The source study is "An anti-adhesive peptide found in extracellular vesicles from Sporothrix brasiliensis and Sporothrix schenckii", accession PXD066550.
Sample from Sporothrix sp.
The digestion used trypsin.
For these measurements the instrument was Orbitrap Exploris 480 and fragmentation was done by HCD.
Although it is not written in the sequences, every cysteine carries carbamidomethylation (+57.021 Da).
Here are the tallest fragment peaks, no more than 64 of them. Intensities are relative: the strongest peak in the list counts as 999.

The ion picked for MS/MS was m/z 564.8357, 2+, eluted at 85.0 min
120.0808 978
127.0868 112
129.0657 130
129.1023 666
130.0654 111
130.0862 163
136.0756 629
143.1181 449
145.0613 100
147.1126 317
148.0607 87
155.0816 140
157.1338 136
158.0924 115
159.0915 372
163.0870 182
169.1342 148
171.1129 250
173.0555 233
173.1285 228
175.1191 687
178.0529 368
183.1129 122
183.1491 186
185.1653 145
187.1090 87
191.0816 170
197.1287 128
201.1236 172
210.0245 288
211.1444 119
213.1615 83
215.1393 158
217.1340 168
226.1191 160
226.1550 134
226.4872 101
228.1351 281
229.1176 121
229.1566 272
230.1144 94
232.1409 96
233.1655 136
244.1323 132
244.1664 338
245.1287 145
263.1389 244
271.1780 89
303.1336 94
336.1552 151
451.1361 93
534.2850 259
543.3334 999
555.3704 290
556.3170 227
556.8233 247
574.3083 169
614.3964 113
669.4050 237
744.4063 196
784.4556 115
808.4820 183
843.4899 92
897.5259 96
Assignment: [Carbamyl]-FIRNPLLGR
Match probability: 0.85
Elemental formula: C51H85N17O12
Precursor error: +0.4 ppm
Explained intensity: 26%
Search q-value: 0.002
Measured neutral mass: 1127.657 Da
Residues whose order the peaks leave open: I2-R3, P5-L6
Fragment ions:
ion	m/z
y1	175.1191
y2	232.1409
y5	555.3704
y6	669.4050
b1	191.0816
b4	574.3083
b6	784.4556
b7	897.5259
y1-17	158.0924
y7-17	808.4820
a1	163.0870
parent-17^2	556.3170
imm(F)	120.0808
parent-17^2+i	556.8233